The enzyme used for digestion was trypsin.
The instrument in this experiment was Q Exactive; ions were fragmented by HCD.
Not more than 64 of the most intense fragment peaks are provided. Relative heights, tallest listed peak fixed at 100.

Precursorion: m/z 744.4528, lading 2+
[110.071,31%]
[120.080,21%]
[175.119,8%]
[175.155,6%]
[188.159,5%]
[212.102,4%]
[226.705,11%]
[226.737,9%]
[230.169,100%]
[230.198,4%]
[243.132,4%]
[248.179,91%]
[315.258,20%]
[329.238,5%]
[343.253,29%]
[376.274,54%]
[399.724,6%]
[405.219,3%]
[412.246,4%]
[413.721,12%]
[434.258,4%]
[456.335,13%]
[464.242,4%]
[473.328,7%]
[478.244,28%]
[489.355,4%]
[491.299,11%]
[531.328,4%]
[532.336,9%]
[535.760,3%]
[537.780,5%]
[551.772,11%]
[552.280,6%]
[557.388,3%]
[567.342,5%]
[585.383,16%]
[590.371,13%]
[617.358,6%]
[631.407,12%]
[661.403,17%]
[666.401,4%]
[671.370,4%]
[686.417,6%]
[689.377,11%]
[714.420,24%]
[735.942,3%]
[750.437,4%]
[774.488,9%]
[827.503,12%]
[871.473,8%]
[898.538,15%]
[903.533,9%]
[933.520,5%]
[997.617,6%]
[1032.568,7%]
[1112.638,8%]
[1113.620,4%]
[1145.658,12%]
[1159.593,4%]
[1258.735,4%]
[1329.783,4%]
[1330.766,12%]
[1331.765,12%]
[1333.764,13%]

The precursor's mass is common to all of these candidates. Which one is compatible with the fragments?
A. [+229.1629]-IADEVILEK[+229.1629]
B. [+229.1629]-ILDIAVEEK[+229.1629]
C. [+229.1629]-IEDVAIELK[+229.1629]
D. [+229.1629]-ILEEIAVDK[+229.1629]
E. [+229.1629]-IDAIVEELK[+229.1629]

D
Ion matches (b and y): 4 for A, 6 for B, 6 for C, 16 for D and 5 for E.

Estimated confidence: very high
Fragment assignments:
376.27: y1
491.30: y2
590.37: y3
661.40: y4
774.49: y5
903.53: y6
1032.57: y7
1145.66: y8
343.25: b1
456.34: b2
585.38: b3
714.42: b4
827.50: b5
898.54: b6
997.62: b7
1112.64: b8
315.26: a1
557.39: a3
686.42: a4
735.94: parent-NH3²⁺
230.17: cleaved tag